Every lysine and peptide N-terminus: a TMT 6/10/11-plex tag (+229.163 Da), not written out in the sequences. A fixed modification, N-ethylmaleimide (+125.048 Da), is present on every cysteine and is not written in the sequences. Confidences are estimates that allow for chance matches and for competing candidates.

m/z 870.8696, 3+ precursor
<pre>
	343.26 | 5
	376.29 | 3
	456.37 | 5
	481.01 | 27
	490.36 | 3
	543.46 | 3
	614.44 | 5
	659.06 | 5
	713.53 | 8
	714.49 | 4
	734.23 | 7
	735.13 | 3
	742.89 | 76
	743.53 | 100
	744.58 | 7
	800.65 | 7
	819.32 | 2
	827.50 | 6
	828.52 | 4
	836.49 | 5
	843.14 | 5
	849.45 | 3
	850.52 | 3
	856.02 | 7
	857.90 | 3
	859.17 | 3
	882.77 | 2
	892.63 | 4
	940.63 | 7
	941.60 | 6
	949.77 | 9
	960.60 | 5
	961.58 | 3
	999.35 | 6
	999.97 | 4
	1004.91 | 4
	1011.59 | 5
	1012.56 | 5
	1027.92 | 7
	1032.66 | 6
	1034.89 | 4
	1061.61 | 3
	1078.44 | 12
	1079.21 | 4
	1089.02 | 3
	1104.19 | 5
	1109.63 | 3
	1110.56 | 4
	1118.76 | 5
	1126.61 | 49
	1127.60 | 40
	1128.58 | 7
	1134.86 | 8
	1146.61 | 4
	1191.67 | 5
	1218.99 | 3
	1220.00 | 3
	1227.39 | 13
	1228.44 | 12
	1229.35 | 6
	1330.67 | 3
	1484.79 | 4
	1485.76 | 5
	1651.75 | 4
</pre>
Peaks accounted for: 376.29 (y1 +K); 490.36 (y2 +N); 960.60 (y4 +KL); 481.01 (y4++); 659.06 (y8++); 742.89 (y10++ +PA); 800.65 (y11++ +D); 892.63 (y13++ +LA); 949.77 (y14++ +N); 999.35 (y15++ +V); 1078.44 (y17++ +SA); 1134.86 (y18++ +L); 343.26 (b1 +L); 456.37 (b2 +L); 543.46 (b3 +S); 614.44 (b4 +A); 713.53 (b5 +V); 827.50 (b6 +N); 940.63 (b7 +L); 1011.59 (b8 +A); 1126.61 (b9 +D); 714.49 (b5 M+1); 961.58 (y4 M+1); 1127.60 (b9 M+1)
ID: LLSAVNLADPAGLADKLNK
ID confidence: 0.99
Lower-ranked matches: none
Modified residues: only the fixed ones
Calculated monoisotopic mass: 2609.5725 Da
Backbone bonds with an ion: 13 of 18
Protein match: Autophagy-related protein 2 homolog A (Atg2a, Q6P4T0)
Species: Mus musculus
Observed mass: 2609.587 Da
Order taken from the database: P10-A11, G12-D15, K16-L17

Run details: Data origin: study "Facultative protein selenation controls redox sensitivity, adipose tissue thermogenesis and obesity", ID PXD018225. In terms of species, the sample is from Mus musculus. Cleaved with trypsin. The instrument in this experiment was LTQ Orbitrap Velos; ions were fragmented by CID. Expect fragment mass errors of up to 0.5 m/z.